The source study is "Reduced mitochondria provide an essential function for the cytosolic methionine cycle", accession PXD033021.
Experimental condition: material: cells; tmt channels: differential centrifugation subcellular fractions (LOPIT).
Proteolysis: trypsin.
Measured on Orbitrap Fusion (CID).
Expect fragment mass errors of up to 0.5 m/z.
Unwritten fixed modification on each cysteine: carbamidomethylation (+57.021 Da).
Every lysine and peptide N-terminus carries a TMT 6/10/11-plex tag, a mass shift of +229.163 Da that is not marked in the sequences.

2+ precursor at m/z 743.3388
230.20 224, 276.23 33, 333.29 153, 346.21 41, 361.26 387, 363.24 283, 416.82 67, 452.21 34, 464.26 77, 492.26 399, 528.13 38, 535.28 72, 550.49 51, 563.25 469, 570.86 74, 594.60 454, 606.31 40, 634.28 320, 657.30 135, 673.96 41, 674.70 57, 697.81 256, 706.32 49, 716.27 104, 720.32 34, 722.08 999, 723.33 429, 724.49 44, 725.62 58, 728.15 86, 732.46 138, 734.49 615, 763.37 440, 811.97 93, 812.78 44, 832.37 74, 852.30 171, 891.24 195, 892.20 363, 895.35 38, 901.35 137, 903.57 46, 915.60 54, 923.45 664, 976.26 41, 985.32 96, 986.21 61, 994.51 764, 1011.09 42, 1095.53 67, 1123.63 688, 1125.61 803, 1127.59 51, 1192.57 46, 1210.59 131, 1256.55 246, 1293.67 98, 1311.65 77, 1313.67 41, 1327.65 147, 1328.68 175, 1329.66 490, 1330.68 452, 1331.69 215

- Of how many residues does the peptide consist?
  Residue count: 11.

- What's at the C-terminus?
  Arginine (R).

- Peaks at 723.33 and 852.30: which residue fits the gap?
  That is a gap of 128.97, so it matches glutamate (E) (residue mass 129.04).

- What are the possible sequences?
  #1 MMAAECAESTR | 99%

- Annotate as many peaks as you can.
  276.23 y2; 363.24 y3; 723.33 y6; 852.30 y7; 923.45 y8; 1125.61 y10; 361.26 b1; 634.28 b4; 763.37 b5; 1123.63 b8; 1210.59 b9; 1311.65 b10; 346.21 y3-NH3; 706.32 y6-NH3; 1192.57 b9-H2O; 1293.67 b10-H2O; 333.29 a1; 464.26 a2; 535.28 a3; 606.31 a4; 895.35 a6; 1095.53 a8; 492.26 y4 or b2; 563.25 y5 or b3; 994.51 y9 or b7; 734.49 prec-H2O^2; 724.49 y6 isotope

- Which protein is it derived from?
  Adenosine kinase (PAPYR_5694, A0ABQ8UGW6), residues 180 to 190.

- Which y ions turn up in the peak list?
  y2, y3, y6, y7, y8 and y10.

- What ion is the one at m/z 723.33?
  m/z: 723.33 | Ion: y6 | Description: the last 6 residues (CAESTR), charge 1+

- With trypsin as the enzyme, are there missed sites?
  None present.